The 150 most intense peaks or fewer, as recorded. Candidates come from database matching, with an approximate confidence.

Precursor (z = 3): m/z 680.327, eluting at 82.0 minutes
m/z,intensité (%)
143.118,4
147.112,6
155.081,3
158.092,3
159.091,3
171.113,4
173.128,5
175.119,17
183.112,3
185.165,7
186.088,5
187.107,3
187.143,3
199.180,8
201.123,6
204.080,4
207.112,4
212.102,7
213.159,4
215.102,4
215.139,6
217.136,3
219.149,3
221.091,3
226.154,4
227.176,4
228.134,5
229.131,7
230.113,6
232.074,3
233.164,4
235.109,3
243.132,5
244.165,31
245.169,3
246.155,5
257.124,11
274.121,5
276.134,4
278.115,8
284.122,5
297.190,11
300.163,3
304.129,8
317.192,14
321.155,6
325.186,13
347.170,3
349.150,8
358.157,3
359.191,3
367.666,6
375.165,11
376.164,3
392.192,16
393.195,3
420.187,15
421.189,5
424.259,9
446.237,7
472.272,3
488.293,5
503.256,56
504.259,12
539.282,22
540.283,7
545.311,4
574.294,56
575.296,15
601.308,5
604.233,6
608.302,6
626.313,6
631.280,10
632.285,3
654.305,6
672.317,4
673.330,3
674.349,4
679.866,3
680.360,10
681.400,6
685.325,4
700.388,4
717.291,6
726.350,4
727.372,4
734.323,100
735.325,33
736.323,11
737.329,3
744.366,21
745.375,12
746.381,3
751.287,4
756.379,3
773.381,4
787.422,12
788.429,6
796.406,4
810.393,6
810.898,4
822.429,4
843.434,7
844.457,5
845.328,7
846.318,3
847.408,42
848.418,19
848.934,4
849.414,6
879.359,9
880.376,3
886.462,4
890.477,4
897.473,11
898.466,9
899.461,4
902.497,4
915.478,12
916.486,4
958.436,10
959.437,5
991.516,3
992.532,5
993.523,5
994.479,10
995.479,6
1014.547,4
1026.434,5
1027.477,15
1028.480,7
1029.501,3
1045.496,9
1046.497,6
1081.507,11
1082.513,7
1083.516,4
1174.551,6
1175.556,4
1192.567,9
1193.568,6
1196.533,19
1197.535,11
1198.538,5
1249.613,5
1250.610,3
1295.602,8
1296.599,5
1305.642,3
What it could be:
1. YGGAAPGGIVDSFLC[+57.0215]AGEAAR: firm, 99%
Mods: carbamidomethylation on C15 | Molecular formula: C88H135N25O29S | Theoretical neutral mass: 2037.9578 Da | Bonds covered: 17 of 20 | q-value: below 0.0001 | Protein match: Phenoloxidase-activating factor 2 (100117080, A0A7M6UVZ4) | Protein positions: 414-434 | Taxon: Nasonia vitripennis | Measured neutral mass: 2037.959 Da | Stretches of unproven order: Y1-G2, P6-G8
Fragment matches:
143.12: GI-CO internal
155.08: PG internal
158.09: y1-NH3+
171.11: GI internal
175.12: y1+
185.17: IV-CO internal
186.09: GGA internal
187.11: VD-CO internal
204.08: C[+57.0215]A-CO internal
207.11: SF-CO internal
212.10: PGG internal
213.16: IV internal
215.10: VD internal
221.09: b2+
228.13: GGI internal
229.13: y2-NH3+
232.07: C[+57.0215]A internal
235.11: SF internal
246.16: y2+
257.12: GGAA internal
274.12: LC[+57.0215] internal
278.12: b3+
300.16: y3-NH3+
317.19: y3+
321.16: a4+
325.19: PGGI internal
349.15: b4+
367.67: y7++
392.19: a5+
393.20: a5+ iso1
420.19: b5+
421.19: FLC[+57.0215] internal
446.24: y4+
503.26: y5+
504.26: y5+ iso1
539.28: PGGIVD internal
540.28: PGGIVD internal iso1
574.29: y6+
575.30: y6+ iso1
631.28: b8+
632.29: b8+ iso1
717.29: y7-NH3+
726.35: b9-H2O+
734.32: y7+
735.33: y7+ iso1
736.32: y7+ iso2
737.33: y7+ iso3
744.37: b9+
745.38: b9+ iso1
746.38: b9+ iso2
810.39: y16++
810.90: y16++ iso1
843.43: b10+
847.41: y8+
848.42: y8+ iso1
849.41: y8+ iso2
994.48: y9+
995.48: y9+ iso1
1027.48: b12-H2O+
1028.48: b12-H2O+ iso1
1045.50: b12+
1046.50: b12+ iso1
1081.51: y10+
1082.51: y10+ iso1
1083.52: y10+ iso2
1174.55: b13-H2O+
1175.56: b13-H2O+ iso1
1192.57: b13+
1193.57: b13+ iso1
1196.53: y11+
1197.54: y11+ iso1
1198.54: y11+ iso2
1295.60: y12+
1296.60: y12+ iso1
1305.64: b14+

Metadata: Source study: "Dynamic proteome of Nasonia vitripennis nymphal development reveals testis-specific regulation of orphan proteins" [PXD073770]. In terms of species, the sample is from Nasonia vitripennis. Digestion protease: trypsin. Instrument used: Q Exactive HF.